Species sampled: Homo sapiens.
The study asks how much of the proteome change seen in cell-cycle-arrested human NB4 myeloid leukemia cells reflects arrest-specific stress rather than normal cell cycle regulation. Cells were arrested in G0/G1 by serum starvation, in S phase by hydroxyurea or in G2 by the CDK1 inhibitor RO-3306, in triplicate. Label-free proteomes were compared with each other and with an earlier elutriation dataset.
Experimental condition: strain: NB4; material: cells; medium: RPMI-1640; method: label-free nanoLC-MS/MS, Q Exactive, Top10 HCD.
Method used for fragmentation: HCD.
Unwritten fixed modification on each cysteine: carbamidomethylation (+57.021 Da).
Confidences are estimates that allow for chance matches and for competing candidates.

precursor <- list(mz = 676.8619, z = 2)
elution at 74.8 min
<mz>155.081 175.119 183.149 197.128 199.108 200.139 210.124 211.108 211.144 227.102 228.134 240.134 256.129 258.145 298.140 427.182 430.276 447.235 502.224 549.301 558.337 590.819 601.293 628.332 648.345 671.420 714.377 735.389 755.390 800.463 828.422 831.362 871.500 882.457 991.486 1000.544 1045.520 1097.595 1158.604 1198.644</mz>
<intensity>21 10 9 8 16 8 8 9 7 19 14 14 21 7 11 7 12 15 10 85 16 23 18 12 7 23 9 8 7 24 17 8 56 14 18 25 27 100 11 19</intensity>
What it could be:
- GPTPEAELQALAR 0.99
Modifications: none | Formula: C58H97N17O20 | Monoisotopic mass: 1351.7096 Da | Share of listed intensity explained: 68% | Bond coverage: 10 of 12 | Source protein: Ribosome biogenesis regulatory protein homolog (RRS1, Q15050) | Protein positions: 54-66 | Precursor neutral mass: 1351.709 Da | Order not shown by the fragments: A10-A12
Peak labels: 175.119 y_1+, 430.276 y_4+, 558.337 y_5+, 671.420 y_6+, 800.463 y_7+, 871.500 y_8+, 1000.544 y_9+, 1097.595 y_10+, 549.301 y_10++, 1198.644 y_11+, 648.345 y_12++, 155.081 b_2+, 256.129 b_3+, 590.819 y_11-H2O++, 228.134 a_3+, 199.108 int(PT), 227.102 int(PE), 298.140 int(PEA), 427.182 int(PEAE)